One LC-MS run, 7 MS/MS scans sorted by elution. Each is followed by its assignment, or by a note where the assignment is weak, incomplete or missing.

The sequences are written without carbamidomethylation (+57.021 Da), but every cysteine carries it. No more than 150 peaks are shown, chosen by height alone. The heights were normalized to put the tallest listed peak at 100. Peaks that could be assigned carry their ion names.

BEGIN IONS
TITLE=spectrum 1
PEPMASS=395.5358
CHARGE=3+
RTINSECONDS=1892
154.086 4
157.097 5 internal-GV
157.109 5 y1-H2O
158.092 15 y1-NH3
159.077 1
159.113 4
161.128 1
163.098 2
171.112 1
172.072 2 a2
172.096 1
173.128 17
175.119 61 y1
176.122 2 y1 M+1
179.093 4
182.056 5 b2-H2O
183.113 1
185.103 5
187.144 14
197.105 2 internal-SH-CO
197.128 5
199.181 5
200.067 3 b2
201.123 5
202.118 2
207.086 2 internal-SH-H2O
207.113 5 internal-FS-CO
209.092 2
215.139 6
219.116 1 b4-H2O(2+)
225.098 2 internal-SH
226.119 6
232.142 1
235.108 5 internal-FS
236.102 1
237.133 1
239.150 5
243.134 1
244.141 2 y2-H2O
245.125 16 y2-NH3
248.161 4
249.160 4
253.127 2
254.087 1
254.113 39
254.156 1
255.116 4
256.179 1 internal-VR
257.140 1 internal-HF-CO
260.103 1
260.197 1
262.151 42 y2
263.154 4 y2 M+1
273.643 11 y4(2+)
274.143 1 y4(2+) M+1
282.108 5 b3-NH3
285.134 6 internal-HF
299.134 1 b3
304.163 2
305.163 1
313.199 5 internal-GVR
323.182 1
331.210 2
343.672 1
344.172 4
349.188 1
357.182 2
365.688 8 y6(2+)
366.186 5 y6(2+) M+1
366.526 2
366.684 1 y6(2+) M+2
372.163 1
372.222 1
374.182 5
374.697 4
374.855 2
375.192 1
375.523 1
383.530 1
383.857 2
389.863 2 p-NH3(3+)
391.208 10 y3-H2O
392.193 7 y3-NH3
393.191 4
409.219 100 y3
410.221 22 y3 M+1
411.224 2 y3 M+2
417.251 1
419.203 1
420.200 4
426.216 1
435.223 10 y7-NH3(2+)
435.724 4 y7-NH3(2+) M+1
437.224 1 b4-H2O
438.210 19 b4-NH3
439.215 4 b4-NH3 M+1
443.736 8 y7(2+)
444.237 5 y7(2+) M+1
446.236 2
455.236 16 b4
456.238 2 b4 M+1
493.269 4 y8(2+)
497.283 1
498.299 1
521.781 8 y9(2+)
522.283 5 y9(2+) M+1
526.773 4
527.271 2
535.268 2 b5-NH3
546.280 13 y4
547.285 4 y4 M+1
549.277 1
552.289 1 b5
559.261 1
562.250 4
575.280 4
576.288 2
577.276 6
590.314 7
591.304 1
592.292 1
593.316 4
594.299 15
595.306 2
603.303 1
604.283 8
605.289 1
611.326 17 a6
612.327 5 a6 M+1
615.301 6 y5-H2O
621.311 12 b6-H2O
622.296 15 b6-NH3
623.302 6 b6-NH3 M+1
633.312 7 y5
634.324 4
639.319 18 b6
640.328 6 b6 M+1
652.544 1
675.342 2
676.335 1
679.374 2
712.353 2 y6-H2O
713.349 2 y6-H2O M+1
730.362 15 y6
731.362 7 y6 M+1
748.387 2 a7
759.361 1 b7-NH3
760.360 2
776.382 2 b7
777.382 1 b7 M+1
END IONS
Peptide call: (fo)-NGVRPSHFSR
Match confidence: 0.90
Next best: none

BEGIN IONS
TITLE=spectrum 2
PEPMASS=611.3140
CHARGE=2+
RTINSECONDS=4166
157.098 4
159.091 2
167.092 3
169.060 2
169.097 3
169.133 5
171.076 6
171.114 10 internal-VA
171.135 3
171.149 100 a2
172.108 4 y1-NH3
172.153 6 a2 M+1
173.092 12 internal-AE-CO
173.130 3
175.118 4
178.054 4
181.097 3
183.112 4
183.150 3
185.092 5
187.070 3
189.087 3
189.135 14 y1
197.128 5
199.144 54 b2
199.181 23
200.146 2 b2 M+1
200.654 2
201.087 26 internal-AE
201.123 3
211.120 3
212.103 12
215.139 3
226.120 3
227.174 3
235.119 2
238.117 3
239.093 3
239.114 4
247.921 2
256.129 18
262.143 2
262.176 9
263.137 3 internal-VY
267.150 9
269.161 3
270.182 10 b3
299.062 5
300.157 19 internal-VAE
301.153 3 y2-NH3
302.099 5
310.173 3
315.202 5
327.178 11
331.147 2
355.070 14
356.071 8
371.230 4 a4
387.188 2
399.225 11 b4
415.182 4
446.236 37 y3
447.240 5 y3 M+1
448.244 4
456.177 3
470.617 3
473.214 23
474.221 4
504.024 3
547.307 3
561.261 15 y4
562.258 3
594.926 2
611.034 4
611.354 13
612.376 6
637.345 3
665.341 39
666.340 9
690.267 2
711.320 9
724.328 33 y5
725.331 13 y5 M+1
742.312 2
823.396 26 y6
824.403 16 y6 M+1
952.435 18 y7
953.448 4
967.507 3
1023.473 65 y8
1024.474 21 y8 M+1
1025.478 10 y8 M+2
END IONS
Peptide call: VVAEVYDQER(me)
Match confidence: 0.85
Next best: VVAEVYDQE(me)R (confidence 0.05)
The doubt is over which residue is modified.

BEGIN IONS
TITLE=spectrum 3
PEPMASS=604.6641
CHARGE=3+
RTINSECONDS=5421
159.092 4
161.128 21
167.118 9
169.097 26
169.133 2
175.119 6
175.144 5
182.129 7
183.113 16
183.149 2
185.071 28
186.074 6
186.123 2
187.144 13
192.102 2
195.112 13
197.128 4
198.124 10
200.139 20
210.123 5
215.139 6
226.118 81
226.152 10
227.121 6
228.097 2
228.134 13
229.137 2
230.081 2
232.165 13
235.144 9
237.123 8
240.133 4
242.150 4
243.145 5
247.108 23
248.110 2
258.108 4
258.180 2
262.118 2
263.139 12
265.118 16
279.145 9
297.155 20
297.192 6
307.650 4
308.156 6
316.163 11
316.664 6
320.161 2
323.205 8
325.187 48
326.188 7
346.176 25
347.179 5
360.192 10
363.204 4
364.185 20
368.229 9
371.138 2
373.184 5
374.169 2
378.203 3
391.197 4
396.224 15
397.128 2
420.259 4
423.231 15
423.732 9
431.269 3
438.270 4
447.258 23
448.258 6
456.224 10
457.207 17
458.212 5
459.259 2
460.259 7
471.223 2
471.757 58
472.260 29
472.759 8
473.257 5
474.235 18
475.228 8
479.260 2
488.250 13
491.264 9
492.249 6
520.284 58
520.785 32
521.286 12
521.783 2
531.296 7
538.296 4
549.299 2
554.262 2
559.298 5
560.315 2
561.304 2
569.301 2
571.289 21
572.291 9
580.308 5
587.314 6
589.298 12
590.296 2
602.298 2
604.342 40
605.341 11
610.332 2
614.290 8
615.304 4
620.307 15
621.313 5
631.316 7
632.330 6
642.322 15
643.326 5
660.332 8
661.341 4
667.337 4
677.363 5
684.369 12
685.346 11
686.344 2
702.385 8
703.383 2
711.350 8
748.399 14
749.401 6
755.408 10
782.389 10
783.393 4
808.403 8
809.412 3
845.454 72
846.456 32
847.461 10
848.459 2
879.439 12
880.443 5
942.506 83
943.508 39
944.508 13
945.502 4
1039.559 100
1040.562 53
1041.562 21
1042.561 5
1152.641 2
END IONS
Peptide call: no peptide assigned

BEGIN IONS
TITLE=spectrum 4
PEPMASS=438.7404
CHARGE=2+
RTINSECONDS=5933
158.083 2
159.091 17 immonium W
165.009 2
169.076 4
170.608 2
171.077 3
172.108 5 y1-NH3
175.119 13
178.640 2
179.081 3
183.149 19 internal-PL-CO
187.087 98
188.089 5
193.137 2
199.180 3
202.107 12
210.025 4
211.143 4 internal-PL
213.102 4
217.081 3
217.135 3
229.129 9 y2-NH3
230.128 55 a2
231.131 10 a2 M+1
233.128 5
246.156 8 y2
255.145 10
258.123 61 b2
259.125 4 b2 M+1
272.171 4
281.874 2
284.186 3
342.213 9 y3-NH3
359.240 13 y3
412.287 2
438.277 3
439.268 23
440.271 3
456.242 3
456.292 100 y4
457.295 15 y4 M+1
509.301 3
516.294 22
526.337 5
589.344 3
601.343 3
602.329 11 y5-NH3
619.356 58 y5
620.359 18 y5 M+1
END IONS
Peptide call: AWYPLGR(me)
Match confidence: 0.80
Next best: none

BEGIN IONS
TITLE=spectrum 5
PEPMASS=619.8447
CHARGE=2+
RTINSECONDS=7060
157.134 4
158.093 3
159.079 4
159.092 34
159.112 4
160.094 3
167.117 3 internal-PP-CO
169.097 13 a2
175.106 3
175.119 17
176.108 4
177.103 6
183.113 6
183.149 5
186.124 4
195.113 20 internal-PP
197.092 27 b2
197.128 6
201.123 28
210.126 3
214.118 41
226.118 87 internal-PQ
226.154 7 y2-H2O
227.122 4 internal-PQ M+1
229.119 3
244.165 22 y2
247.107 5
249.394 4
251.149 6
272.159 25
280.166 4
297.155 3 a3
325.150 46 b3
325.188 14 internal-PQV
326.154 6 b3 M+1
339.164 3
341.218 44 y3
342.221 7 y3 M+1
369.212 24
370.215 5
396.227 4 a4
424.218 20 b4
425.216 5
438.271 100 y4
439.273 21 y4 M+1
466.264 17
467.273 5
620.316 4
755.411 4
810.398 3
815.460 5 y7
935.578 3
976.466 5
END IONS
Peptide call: (fo)-APQVYTIPPPK
Match confidence: 0.90
Next best: none

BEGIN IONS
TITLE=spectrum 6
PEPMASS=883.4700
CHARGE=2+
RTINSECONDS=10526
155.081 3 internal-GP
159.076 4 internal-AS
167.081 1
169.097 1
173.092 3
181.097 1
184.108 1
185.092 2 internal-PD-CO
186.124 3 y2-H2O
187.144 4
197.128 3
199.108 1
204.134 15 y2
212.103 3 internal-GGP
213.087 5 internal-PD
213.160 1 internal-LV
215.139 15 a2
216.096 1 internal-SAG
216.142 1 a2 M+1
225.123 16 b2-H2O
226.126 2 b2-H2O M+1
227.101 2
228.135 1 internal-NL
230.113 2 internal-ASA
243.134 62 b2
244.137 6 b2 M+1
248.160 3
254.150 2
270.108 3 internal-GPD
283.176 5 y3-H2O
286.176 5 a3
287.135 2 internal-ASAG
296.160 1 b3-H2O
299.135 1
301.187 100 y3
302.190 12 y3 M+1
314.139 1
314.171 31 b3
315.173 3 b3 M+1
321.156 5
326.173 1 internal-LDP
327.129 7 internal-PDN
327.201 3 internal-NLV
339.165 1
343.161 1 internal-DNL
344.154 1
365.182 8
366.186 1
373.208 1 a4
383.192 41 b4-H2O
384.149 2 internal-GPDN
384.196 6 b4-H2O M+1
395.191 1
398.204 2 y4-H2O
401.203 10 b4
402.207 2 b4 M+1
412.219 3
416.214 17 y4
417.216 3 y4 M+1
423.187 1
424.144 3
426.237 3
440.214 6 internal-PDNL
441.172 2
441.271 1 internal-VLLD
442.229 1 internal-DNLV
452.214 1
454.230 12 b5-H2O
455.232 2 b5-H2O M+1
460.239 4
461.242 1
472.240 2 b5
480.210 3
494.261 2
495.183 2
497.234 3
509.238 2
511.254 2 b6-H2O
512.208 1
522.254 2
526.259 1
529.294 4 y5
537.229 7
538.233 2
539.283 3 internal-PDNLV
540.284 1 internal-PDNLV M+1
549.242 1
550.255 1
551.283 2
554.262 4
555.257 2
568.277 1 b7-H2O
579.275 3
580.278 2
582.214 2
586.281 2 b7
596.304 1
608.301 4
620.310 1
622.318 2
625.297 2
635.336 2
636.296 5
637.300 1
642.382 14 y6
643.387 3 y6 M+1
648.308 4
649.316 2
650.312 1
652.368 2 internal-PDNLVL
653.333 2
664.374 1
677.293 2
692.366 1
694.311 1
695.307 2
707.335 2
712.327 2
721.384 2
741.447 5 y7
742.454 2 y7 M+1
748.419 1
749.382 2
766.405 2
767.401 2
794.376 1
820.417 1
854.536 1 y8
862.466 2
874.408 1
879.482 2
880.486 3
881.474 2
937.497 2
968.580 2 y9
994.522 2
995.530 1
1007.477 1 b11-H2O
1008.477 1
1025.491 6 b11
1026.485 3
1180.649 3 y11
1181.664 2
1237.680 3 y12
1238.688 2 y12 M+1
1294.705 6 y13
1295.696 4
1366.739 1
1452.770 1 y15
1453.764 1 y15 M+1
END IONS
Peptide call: (fo)-TLASAGGPDNLVLLDPGK
Match confidence: 0.90
Next best: none

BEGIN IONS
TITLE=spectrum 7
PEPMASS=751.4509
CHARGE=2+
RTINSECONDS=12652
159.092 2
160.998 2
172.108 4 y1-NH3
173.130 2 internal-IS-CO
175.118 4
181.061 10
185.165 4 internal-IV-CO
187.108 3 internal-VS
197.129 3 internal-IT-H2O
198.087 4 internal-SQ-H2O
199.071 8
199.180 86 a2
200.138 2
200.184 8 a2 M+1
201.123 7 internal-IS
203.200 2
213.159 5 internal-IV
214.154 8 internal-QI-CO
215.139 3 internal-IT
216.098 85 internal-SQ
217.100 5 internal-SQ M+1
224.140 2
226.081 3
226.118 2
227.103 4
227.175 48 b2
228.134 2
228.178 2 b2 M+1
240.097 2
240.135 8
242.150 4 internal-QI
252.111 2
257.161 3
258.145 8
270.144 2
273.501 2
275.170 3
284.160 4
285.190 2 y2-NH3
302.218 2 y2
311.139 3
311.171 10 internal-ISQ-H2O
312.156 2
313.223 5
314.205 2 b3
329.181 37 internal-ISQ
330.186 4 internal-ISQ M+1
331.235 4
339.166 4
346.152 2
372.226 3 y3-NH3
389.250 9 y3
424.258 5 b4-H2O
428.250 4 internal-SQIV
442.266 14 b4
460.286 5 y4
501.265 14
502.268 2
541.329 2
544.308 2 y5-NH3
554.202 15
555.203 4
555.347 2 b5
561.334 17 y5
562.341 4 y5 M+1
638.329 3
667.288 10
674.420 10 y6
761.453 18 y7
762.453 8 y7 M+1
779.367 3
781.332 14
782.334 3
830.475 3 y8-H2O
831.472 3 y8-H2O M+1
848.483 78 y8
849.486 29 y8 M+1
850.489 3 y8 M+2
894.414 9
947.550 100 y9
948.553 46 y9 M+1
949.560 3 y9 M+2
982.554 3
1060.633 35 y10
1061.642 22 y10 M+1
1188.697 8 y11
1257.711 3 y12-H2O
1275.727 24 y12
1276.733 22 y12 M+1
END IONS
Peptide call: LISQIVSSITASLR(me)
Match confidence: 0.80
Next best: none

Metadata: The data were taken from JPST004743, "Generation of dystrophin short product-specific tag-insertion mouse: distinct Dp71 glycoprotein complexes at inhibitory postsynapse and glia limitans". The biological material was derived from Mus musculus. Proteins were digested with trypsin. The spectra come from Q Exactive, and fragmentation was by HCD.